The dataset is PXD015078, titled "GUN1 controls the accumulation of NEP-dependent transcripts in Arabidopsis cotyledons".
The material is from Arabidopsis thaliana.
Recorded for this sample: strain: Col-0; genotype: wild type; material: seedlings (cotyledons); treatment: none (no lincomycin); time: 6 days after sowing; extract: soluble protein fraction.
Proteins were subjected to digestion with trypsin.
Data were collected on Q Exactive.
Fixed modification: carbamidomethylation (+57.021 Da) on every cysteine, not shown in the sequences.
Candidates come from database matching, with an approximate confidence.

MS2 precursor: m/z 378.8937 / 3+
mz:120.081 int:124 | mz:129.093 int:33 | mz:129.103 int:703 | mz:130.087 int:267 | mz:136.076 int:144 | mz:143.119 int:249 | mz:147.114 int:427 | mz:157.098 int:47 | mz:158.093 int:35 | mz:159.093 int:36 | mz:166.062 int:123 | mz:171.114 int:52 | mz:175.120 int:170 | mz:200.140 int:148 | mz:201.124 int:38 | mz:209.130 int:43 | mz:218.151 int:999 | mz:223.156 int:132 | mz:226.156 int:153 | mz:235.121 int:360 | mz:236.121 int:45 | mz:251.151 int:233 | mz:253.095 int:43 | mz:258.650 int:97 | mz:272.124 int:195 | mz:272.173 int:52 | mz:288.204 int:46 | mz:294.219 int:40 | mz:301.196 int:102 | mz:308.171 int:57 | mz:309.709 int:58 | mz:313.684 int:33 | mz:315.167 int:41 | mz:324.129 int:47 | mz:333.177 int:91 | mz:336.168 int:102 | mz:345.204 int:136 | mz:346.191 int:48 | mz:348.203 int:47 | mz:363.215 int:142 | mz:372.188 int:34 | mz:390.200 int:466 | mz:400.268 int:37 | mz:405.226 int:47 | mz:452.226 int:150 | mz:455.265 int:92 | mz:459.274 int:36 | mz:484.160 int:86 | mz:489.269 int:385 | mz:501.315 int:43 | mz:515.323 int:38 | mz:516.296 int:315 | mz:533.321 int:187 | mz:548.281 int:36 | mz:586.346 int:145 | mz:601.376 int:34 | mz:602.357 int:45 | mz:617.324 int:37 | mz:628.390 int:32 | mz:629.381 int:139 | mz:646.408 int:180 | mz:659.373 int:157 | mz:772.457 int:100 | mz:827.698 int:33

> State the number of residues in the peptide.
A total of 11 residues.

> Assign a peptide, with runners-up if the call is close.
KPHLGIVGDAK (confidence 99%)

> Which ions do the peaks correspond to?
129.103 (y1-H2O), 130.087 (y1-NH3), 143.119 (int LG-CO), 147.114 (y1), 157.098 (int VG), 171.114 (int LG), 200.140 (y2-H2O), 201.124 (y2-NH3), 209.130 (b2-NH3), 218.151 (y2), 223.156 (int HL-CO), 226.156 (b2), 235.121 (int PH), 251.151 (int HL), 258.650 (b5-NH3²⁺), 272.124 (int VGD), 308.171 (int HLG), 315.167 (y3-H2O), 333.177 (y3), 345.204 (b3-H2O), 346.191 (b3-NH3), 348.203 (int PHL), 363.215 (b3), 372.188 (y4-H2O), 390.200 (y4), 405.226 (int PHLG), 455.265 (y9²⁺), 459.274 (b4-NH3), 489.269 (y5), 516.296 (b5-NH3), 533.321 (b5), 602.357 (y6), 628.390 (b6-H2O), 629.381 (b6-NH3), 646.408 (b6), 659.373 (y7), 772.457 (y8)

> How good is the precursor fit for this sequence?
Calc. m/z 378.8925, error +3.1 ppm.

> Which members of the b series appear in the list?
b2, b3, b5 and b6.